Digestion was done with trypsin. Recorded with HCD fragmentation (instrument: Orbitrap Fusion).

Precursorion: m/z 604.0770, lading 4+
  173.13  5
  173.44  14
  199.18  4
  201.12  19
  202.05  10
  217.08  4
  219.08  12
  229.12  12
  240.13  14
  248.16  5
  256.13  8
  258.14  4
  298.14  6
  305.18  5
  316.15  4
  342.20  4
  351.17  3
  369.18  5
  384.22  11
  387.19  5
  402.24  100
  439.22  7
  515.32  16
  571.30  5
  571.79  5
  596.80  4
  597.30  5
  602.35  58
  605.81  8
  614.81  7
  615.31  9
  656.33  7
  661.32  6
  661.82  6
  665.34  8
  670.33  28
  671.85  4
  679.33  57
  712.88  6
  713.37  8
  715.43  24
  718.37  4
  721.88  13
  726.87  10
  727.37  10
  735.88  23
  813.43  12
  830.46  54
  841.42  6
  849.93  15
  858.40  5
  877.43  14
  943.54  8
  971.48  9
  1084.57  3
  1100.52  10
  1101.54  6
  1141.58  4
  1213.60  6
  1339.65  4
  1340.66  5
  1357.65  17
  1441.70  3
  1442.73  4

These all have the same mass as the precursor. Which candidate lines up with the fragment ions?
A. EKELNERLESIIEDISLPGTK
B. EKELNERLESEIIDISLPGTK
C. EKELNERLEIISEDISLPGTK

Choose B, EKELNERLESEIIDISLPGTK. How many b and y ions match? 13 for A, 16 for B and 12 for C.

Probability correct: 99%
Peak assignments:
y4 402.24
y6 602.35
b11^2+ 679.33
y8 830.46
b11-18^2+ 670.33
y7 715.43
b12^2+ 735.88
IS internal 201.12
b11 1357.65
y5 515.32
b14^2+ 849.93
b2-18 240.13
y8-17 813.43
ID internal 229.12
y4-18 384.22
b12-18^2+ 726.87
b12-18^2+ M+1 727.37
b10^2+ M+1 615.31
PGT internal 256.13
b10-18^2+ 605.81
b10^2+ 614.81
b14-17^2+ 841.42
DIS-18 internal 298.14
b3 387.19
y3 305.18
IS-28 internal 173.13
b9^2+ 571.30
y2 248.16
b3-18 369.18
b11-18 M+1 1340.66
b11-18 1339.65
b9 1141.58
DIS internal 316.15
b2 258.14
IID internal 342.20
ES internal 217.08